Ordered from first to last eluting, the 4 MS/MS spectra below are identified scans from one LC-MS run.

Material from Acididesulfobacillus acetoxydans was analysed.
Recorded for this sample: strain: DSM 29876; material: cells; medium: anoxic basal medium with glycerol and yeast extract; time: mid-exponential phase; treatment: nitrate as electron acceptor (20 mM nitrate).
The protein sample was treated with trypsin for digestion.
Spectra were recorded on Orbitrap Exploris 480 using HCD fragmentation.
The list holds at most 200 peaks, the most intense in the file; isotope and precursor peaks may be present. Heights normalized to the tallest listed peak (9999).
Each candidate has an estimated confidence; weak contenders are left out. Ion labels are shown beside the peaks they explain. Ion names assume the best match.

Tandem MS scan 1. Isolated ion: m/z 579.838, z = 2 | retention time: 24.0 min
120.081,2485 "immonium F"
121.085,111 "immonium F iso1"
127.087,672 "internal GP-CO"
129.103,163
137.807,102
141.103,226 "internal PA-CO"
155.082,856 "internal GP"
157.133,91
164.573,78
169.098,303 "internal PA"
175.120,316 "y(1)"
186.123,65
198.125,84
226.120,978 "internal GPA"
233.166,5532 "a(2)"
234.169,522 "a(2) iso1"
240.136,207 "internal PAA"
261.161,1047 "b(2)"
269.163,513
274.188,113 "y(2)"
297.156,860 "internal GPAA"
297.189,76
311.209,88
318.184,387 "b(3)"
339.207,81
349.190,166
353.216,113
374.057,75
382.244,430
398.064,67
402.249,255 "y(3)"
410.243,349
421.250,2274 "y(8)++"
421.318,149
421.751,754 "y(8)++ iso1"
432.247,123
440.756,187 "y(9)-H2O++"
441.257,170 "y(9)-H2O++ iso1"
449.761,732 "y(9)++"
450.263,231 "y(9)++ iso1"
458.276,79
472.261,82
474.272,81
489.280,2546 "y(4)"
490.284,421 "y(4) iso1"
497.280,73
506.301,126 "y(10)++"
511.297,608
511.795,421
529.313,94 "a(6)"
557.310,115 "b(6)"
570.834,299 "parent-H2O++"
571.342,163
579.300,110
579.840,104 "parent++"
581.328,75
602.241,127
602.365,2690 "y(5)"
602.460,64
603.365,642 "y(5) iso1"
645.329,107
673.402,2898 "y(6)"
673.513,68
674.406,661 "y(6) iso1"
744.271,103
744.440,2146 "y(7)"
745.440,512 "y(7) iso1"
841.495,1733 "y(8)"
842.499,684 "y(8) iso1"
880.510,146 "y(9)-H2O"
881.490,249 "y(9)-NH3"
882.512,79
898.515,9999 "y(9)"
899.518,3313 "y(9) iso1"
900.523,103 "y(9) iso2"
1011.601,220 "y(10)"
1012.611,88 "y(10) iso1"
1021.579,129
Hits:
- FIGPAAISQVR	0.99
Explained intensity: 90% | Backbone bonds with an ion: 10 of 10 | Protein match: succinate dehydrogenase (DEACI_2531, A0A8S0WZ93) | Measured neutral mass: 1157.661 Da

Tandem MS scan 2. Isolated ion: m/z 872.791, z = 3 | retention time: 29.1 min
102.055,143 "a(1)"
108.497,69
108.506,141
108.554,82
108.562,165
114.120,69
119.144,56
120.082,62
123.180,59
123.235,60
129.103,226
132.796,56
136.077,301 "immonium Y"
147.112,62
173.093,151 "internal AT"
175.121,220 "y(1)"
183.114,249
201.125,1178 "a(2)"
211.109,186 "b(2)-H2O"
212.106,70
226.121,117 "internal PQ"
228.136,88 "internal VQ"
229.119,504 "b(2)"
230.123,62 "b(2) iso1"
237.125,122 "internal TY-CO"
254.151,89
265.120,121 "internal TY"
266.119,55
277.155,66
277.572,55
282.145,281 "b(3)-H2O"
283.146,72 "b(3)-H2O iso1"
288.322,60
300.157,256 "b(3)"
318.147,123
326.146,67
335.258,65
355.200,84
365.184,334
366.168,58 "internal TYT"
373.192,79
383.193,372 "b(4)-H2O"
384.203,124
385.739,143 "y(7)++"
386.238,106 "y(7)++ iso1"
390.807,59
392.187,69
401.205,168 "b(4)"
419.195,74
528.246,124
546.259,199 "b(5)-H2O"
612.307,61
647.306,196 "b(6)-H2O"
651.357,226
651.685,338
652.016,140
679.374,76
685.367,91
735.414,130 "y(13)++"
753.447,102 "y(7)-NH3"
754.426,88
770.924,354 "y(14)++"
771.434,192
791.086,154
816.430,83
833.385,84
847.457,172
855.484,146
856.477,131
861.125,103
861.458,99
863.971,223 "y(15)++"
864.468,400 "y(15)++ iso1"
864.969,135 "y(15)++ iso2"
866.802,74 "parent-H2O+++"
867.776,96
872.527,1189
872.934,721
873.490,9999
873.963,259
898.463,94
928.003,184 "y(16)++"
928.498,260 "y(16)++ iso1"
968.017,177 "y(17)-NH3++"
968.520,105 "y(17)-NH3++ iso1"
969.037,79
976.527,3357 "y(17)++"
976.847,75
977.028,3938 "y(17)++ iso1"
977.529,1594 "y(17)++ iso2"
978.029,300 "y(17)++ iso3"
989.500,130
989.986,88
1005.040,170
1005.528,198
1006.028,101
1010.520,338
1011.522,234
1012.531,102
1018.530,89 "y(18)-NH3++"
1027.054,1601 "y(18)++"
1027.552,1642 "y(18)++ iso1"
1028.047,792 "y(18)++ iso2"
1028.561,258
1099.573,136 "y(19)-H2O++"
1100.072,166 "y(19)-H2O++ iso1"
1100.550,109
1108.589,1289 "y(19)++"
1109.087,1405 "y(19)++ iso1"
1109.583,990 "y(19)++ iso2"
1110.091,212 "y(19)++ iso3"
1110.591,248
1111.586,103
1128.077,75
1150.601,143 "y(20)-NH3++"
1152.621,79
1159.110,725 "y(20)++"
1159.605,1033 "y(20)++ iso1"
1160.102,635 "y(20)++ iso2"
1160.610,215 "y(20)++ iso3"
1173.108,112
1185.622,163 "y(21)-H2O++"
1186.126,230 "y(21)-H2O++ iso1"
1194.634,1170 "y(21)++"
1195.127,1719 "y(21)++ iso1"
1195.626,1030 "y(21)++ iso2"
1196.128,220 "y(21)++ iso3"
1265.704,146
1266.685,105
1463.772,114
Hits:
- EVATYTPQWAEVQTEIPAGTIRR	0.99
Explained intensity: 61% | Backbone bonds with an ion: 11 of 22 | Protein match: Molybdopterin oxidoreductase Fe4S4 domain protein (DEACI_1011, A0A8S0W260) | Measured neutral mass: 2615.351 Da

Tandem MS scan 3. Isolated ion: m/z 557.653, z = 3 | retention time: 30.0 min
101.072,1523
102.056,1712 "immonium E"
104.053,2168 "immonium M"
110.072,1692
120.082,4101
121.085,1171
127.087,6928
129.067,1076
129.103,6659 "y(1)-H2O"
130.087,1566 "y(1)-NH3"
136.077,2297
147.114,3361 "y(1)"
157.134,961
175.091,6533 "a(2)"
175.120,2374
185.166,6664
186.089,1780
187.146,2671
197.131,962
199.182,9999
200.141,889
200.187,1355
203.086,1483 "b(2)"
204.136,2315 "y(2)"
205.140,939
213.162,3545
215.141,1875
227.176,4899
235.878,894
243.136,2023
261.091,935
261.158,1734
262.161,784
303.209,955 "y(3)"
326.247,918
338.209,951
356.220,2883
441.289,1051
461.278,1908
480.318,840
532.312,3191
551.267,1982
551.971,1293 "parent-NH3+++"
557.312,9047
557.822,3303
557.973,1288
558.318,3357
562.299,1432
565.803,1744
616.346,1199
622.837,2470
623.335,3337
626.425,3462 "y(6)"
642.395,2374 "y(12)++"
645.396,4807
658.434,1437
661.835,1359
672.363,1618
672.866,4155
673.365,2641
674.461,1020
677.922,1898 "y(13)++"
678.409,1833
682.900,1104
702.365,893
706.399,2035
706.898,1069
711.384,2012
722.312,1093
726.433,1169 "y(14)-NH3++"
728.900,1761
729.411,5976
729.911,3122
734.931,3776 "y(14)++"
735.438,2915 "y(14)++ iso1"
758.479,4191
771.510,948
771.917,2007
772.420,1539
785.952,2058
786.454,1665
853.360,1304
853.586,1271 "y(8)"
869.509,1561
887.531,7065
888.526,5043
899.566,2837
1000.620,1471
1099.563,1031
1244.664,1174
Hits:
- AMNAGMELVKPLLVGK	0.90
Explained intensity: 20% | Backbone bonds with an ion: 8 of 15 | Protein match: Dimethylamine corrinoid protein 3 (DEACI_1355, A0A8S0XWG7) | Measured neutral mass: 1669.937 Da
Probable co-eluting peptide: LLELLATVNK/2 at m/z 557.35, with 227.176 b(2), 261.158 y(2), 356.220 b(3), 461.278 y(4), 532.312 y(5), 645.396 y(6), 758.479 y(7)

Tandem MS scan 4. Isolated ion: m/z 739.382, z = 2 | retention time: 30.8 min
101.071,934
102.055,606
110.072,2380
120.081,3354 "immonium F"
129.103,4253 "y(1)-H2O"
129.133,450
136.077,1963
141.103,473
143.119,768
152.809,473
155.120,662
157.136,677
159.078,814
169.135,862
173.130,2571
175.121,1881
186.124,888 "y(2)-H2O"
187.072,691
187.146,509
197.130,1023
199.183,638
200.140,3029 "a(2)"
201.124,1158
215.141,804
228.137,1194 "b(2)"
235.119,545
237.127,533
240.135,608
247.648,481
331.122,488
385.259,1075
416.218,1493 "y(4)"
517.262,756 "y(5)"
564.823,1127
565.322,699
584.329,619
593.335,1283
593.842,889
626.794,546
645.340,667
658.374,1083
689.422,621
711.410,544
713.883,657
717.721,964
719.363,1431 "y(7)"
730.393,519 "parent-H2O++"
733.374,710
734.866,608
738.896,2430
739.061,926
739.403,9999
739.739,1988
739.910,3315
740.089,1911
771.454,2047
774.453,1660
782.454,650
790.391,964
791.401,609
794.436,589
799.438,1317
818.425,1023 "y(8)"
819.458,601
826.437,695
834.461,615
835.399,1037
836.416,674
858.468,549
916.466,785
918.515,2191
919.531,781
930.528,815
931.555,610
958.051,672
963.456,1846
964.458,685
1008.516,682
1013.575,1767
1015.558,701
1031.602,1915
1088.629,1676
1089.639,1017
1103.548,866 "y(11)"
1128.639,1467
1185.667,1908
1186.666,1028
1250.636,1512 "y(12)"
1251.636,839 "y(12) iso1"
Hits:
- NIFDGLVTTTPDGK	0.90
Explained intensity: 19% | Backbone bonds with an ion: 6 of 13 | Protein match: Glutathione-binding protein GsiB (DEACI_3785, A0A8S0X7J9) | Measured neutral mass: 1476.749 Da